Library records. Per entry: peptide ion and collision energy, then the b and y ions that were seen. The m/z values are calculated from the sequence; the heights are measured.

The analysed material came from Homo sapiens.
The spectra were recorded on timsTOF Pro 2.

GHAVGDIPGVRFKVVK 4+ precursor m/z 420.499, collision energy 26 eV
365.193 531 b4
466.806 130 y8++
515.332 999 y9++
537.242 853 b6
650.326 494 b7
932.604 302 y8
1029.657 47 y9

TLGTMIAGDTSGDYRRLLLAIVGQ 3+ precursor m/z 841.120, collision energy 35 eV
215.139 340 b2
272.160 285 b3
303.166 345 y3
373.208 145 b4
416.250 359 y4
487.287 194 y5
504.249 214 b5
617.333 334 b6
651.406 257 y11++
688.370 296 b7
737.430 293 y13++
745.391 257 b8
780.946 252 y14++
831.470 301 y15++
888.984 290 y16++
917.495 315 y17++
953.013 999 y18++
1009.555 515 y19++
1053.554 224 b20++
1075.075 435 y20++
1110.096 408 b21++
1125.599 238 y21++
1154.110 679 y22++
1159.630 353 b22++
1188.141 60 b23++
1301.805 214 y11

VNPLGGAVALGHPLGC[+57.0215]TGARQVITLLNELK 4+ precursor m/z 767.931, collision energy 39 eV
260.197 655 y2
424.255 687 b4
538.298 248 b6
616.366 224 y5
779.441 999 b9
830.498 536 y7
992.056 815 y18++
1014.034 631 b21++
1060.586 687 y19++
1063.568 831 b22++
1089.097 536 y20++
1145.639 639 y21++
1230.691 671 y23++

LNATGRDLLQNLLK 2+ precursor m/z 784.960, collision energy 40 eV
260.197 497 y2
299.171 160 b3
373.281 999 y3
487.324 561 y4
613.342 768 b6
615.382 573 y5
728.369 337 b7
728.466 591 y6
841.453 792 b8
841.551 544 y7
954.537 976 b9
956.578 65 y8
1082.595 337 b10
1169.700 485 y10
1196.638 431 b11
1309.722 668 b12
1422.806 396 b13

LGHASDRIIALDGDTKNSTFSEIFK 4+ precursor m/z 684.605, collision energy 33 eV
294.181 640 y2
308.172 573 b3
379.209 634 b4
385.708 674 y6++
407.265 421 y3
425.730 791 b8++
436.232 399 y7++
466.241 410 b5
479.748 511 y8++
482.272 719 b9++
517.791 999 b10++
536.308 432 y4
581.268 191 b6
600.817 561 y10++
623.340 354 y5
631.846 808 b12++
651.340 752 y11++
717.870 517 b14++
737.369 735 b7
768.394 618 b15++
770.408 814 y6
850.453 292 b8
851.420 701 y15++
871.456 584 y7
886.939 342 y16++
958.488 399 y8
963.537 253 b9
1034.574 146 b10
1072.531 326 y9
1165.075 359 b22++
1200.626 135 y10
1434.734 56 b14